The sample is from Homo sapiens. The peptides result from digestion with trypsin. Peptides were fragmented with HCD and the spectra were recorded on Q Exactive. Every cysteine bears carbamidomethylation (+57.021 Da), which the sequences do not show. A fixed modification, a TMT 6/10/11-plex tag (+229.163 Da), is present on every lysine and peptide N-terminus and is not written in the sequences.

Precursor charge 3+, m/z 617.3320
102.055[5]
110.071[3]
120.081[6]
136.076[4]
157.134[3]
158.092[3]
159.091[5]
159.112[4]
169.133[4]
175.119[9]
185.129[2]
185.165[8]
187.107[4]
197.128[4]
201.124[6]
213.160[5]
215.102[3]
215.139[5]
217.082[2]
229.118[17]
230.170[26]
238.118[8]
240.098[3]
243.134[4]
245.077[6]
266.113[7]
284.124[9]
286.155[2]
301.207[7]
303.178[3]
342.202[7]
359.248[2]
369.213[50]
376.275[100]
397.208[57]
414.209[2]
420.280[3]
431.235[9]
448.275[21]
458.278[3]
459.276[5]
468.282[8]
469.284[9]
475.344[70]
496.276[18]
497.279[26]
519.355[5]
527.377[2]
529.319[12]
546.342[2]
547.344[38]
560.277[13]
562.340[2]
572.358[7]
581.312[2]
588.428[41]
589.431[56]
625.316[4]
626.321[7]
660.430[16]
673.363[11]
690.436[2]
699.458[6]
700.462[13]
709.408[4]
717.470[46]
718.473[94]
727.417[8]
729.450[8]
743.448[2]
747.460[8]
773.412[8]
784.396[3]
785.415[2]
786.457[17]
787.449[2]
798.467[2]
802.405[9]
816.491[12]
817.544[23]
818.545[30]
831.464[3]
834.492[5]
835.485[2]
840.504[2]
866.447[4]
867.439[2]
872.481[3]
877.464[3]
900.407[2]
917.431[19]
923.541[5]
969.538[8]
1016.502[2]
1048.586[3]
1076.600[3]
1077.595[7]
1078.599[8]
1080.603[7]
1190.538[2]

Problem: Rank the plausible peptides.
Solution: AFVLSSVDELEQQR (99%)

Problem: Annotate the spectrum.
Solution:
* 175.119 = y1+
* 303.178 = y2+
* 431.235 = y3+
* 560.277 = y4+
* 673.363 = y5+
* 802.405 = y6+
* 917.431 = y7+
* 1016.502 = y8+
* 301.207 = b1+
* 448.275 = b2+
* 547.344 = b3+
* 660.430 = b4+
* 747.460 = b5+
* 834.492 = b6+
* 1048.586 = b8+
* 158.092 = y1-NH3+
* 414.209 = y3-NH3+
* 784.396 = y6-H2O+
* 900.407 = y7-NH3+
* 729.450 = b5-H2O+
* 420.280 = a2+
* 102.055 = E immonium
* 120.081 = F immonium
* 230.170 = intact tag